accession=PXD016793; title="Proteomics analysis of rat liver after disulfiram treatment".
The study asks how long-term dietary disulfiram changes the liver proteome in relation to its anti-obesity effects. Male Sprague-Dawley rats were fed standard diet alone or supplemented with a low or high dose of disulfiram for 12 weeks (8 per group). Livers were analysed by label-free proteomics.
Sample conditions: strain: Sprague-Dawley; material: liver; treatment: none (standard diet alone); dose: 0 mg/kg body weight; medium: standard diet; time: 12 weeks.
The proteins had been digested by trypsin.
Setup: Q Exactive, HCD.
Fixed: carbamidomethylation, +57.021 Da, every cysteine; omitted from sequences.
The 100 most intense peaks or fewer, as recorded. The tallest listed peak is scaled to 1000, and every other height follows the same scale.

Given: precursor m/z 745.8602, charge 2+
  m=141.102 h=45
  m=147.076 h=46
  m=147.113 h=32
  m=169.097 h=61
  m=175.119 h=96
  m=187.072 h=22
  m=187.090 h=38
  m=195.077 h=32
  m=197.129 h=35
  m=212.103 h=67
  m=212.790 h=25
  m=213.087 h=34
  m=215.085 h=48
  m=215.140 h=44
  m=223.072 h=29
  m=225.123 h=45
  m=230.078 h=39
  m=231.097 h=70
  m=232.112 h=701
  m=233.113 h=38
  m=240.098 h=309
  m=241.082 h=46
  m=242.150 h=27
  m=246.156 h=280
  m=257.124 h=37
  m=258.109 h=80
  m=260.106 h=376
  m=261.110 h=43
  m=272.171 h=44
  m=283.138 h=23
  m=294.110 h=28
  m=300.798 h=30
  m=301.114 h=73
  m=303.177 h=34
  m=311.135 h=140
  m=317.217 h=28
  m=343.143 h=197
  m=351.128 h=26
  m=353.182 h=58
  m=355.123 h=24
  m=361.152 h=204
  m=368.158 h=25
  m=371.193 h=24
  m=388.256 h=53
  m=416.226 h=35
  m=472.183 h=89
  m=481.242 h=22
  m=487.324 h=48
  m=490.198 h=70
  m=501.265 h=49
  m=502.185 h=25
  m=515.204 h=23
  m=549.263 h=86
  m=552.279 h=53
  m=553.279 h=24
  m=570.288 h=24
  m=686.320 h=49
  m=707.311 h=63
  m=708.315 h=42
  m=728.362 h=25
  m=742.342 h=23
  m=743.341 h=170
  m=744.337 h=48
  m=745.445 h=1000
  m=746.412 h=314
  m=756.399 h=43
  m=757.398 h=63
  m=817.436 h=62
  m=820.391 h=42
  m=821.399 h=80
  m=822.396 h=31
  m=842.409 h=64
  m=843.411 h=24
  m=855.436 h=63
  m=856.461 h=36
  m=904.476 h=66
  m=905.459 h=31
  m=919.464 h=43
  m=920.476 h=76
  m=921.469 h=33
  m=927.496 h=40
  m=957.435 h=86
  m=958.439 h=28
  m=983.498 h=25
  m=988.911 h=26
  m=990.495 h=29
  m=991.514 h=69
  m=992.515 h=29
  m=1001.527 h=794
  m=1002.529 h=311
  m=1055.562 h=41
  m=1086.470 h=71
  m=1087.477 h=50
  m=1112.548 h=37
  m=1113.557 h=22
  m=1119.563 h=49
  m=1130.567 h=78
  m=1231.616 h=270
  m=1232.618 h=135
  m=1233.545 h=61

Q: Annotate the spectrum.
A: 147.113 is y1; 213.087 is internal TE-H2O; 231.097 is internal TE; 232.112 is a2; 233.113 is a2 13C; 242.150 is internal AGI; 260.106 is b2; 261.110 is b2 13C; 317.217 is y3; 343.143 is b3-H2O; 361.152 is b3; 388.256 is y4; 472.183 is b4-H2O; 487.324 is y5; 490.198 is b4; 501.265 is y11²⁺; 817.436 is y9; 904.476 is y10; 1001.527 is y11; 1002.529 is y11 13C; 1112.548 is y12-H2O; 1113.557 is y12-H2O 13C; 1130.567 is y12; 1231.616 is y13; 1232.618 is y13 13C

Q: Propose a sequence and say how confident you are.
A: CVTEPSAGSDVAGIK, 0.99

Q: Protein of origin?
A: Medium-chain specific acyl-CoA dehydrogenase, mitochondrial (Acadm, P08503), residues 159 to 173.

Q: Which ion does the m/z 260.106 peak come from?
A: Ion b2 is the peak at m/z 260.106: the first 2 residues (CV), charge 1+.

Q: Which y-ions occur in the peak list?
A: y1, y3, y4, y5, y9, y10, y11, y12 and y13.

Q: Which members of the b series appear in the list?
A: b2, b3 and b4.